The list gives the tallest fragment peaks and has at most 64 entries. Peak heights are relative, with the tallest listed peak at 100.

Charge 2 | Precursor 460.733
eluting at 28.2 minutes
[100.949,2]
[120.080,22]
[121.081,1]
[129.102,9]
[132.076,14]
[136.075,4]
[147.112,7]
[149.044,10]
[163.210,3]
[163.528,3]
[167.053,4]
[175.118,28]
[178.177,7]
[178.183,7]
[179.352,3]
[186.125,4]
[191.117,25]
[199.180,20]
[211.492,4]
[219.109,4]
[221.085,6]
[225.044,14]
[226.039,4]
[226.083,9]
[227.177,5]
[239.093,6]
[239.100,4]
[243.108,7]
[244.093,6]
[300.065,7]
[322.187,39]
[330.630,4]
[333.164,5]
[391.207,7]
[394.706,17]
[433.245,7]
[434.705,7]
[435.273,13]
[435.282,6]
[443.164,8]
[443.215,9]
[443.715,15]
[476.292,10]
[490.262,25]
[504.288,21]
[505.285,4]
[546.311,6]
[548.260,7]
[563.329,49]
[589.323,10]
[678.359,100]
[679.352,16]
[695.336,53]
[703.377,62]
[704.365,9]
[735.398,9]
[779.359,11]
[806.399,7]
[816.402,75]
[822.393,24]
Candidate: NQDQLFR
Probability correct: 0.98
Other possibilities: none found
Molecular formula: C39H61N13O13 | Intensity explained: 32% | Backbone bonds with an ion: 5 of 6 | Species: Drosophila melanogaster
Peak identities: 120.080: immonium F | 175.118: y1 | 226.083: b2-NH3 | 243.108: b2 | 322.187: y2 | 394.706: y6-H2O++ | 435.273: y3 | 563.329: y4 | 678.359: y5

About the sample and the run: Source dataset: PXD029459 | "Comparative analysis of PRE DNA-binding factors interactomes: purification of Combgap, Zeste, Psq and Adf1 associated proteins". Material from Drosophila melanogaster was analysed. S2 nuclear extract immunoprecipitated with antibody-coupled protein A Sepharose, SDS elution, TCA precipitation, SDC reduction/alkylation, trypsin digestion, SDB-RPS StageTip cleanup; nanoLC C18 reverse phase, Orbitrap Fusion Lumos, DDA with HCD. Enzymatic digestion was performed using trypsin. Acquisition instrument: Orbitrap Fusion Lumos.